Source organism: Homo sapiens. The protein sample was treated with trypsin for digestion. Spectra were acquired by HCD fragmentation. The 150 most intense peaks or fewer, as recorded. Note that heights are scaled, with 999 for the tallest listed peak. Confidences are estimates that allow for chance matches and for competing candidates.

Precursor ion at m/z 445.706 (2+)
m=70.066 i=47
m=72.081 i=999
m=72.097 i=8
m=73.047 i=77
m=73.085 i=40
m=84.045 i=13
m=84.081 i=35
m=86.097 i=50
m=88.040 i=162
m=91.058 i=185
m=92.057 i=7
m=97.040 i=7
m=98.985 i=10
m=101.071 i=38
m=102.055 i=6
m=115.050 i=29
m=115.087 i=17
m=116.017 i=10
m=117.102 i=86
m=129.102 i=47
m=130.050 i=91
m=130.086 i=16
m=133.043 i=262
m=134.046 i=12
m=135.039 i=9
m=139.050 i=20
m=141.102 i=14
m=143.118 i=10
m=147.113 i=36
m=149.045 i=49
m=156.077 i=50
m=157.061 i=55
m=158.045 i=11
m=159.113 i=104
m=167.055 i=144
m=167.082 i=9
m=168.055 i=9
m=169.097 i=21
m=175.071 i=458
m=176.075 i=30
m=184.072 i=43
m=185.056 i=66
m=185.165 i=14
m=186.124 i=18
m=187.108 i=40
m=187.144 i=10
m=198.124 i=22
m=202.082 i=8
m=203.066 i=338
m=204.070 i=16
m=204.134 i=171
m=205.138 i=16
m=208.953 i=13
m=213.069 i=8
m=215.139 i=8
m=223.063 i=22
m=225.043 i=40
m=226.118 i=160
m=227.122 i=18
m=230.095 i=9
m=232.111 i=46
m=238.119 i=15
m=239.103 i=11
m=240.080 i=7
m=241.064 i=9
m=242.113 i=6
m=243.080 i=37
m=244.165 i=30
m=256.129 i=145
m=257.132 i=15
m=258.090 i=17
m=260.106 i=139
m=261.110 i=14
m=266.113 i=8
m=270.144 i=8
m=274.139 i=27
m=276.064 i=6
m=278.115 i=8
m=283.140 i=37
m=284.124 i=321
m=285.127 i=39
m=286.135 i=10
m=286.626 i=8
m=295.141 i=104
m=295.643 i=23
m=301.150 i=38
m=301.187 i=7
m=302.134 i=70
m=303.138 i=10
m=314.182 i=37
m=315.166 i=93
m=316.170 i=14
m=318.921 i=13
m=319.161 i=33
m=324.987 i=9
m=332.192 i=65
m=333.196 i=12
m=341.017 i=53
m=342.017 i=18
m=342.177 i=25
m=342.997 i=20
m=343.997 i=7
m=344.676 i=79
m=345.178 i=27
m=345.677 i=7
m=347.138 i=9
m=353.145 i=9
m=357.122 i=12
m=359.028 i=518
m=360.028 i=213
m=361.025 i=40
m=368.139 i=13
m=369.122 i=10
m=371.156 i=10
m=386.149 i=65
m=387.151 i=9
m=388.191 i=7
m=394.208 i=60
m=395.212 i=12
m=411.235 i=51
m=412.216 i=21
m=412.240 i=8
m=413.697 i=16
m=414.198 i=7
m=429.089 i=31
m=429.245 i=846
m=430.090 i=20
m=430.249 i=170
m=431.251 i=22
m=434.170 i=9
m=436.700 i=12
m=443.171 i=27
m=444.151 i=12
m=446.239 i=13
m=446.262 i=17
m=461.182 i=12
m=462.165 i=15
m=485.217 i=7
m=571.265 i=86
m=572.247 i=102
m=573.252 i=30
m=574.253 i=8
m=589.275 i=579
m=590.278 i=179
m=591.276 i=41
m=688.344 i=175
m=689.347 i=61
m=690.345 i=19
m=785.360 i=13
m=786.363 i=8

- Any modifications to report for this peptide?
  Yes. Mods: carbamidomethylation on C4.

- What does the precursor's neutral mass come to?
  The calculation (m/z − 1.00728) × 2 returns 889.397 Da.

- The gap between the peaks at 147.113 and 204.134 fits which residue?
  Gap 57.021: glycine (G), residue mass 57.021.

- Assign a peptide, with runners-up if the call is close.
  DSVC(cam)PQGK
Posterior probability: 0.99

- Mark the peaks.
  147.113 = y1, 204.134 = y2, 332.192 = y3, 429.245 = y4, 589.275 = y5, 295.141 = y5++, 688.344 = y6, 344.676 = y6++, 388.191 = y7++, 203.066 = b2, 302.134 = b3, 462.165 = b4, 129.102 = y1-H2O, 130.086 = y1-NH3, 186.124 = y2-H2O, 187.108 = y2-NH3, 314.182 = y3-H2O, 315.166 = y3-NH3, 411.235 = y4-H2O, 412.216 = y4-NH3, 572.247 = y5-NH3, 286.626 = y5-NH3++, 185.056 = b2-H2O, 284.124 = b3-H2O, 88.040 = a1, 175.071 = a2, 274.139 = a3, 434.170 = a4, 436.700 = precursor-H2O++, 198.124 = internal PQ-CO, 226.118 = internal PQ, 230.095 = internal C(cam)P-CO, 232.111 = internal VC(cam)-CO, 258.090 = internal C(cam)P, 260.106 = internal VC(cam), 283.140 = internal PQG, 347.138 = internal SVC(cam), 386.149 = internal C(cam)PQ, 443.171 = internal C(cam)PQG, 485.217 = internal VC(cam)PQ, 70.066 = immonium P, 72.081 = immonium V, 84.045 = immonium Q-NH3, 84.081 = immonium K-NH3, 101.071 = immonium Q, 133.043 = immonium C(cam), 73.085 = immonium V isotope, 134.046 = immonium C(cam) isotope, 176.075 = a2 isotope, 204.070 = b2 isotope, 205.138 = y2 isotope, 227.122 = internal PQ isotope, 261.110 = internal VC(cam) isotope, 285.127 = b3-H2O isotope, 295.643 = y5++ isotope, 303.138 = b3 isotope, 316.170 = y3-NH3 isotope, 333.196 = y3 isotope, 345.178 = y6++ isotope, 345.677 = y6++ 2nd isotope, 387.151 = internal C(cam)PQ isotope, 412.240 = y4-H2O isotope, 430.249 = y4 isotope, 431.251 = y4 2nd isotope, 573.252 = y5-NH3 isotope, 574.253 = y5-NH3 2nd isotope, 590.278 = y5 isotope, 689.347 = y6 isotope, 690.345 = y6 2nd isotope

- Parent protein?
  Tumor necrosis factor receptor superfamily member 1A (TNFRSF1A, P19438), residues 41 to 48.

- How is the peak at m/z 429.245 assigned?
  The signal at m/z 429.245 corresponds to y4, namely the last 4 residues (PQGK), charge 1+.

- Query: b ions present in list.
  b2, b3 and b4.

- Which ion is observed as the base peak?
  Peak m/z 72.081 -> immonium V: the immonium ion of valine.